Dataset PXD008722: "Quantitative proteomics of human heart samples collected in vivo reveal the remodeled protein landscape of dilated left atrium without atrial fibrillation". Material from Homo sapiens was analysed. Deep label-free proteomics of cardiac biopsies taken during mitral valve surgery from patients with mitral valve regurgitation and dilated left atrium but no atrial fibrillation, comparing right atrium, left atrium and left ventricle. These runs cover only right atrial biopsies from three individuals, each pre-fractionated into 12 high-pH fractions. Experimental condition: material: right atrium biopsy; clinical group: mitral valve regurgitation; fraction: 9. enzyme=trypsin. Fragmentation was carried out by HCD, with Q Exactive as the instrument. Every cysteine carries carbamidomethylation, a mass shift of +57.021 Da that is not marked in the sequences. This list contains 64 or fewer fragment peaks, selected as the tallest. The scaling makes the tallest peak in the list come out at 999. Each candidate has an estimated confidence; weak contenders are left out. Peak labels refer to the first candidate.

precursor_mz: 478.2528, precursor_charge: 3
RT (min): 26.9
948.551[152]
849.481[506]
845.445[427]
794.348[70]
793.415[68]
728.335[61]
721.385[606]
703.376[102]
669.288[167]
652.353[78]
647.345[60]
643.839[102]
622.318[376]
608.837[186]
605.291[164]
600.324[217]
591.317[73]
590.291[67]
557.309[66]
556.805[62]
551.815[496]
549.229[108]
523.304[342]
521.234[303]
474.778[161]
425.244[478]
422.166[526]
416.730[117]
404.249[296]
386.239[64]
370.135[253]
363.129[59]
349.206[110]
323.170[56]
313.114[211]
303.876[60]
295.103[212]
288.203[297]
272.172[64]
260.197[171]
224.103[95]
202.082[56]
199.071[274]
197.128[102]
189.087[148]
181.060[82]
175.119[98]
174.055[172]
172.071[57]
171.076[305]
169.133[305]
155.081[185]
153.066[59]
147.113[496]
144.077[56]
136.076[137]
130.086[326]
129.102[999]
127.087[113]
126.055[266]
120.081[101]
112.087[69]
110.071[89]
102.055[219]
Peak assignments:
147.11: y1 +K
260.20: y2 +I
404.25: y4 +GS
622.32: y5 +W(diox)
721.39: y6 +V
849.48: y7 +K
425.24: y7++
948.55: y8 +V
474.78: y8++
523.30: y9++ +P
551.82: y10++ +G
608.84: y11++ +N
652.35: y12++ +S
129.10: y1-H2O
130.09: y1-NH3
386.24: y4-H2O
605.29: y5-NH3
703.38: y6-H2O
416.73: y7-NH3++
600.32: y11-NH3++
643.84: y12-NH3++
199.07: b2-H2O
313.11: b3-H2O
370.14: b4-H2O
793.42: b8-H2O
102.06: a1
189.09: a2
127.09: GP-CO internal
144.08: NG-CO internal
155.08: GP internal
169.13: PV-CO internal
172.07: NG internal
197.13: PV internal
202.08: SN internal
363.13: W(diox)GS internal
Assignment: ESNGPVKVW(diox)GSIK (probable, 90%)
Modified residues: dioxidation on W9; Chemical formula: C63H101N17O21; Calculated mass: 1431.7358 Da; Share of listed intensity explained: 67%; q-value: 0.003; Source protein: Superoxide dismutase [Cu-Zn] (SOD1, P00441); Protein positions: 25-37; Organism: Homo sapiens; Neutral mass: 1431.737 Da; Order taken from the database: G10-S11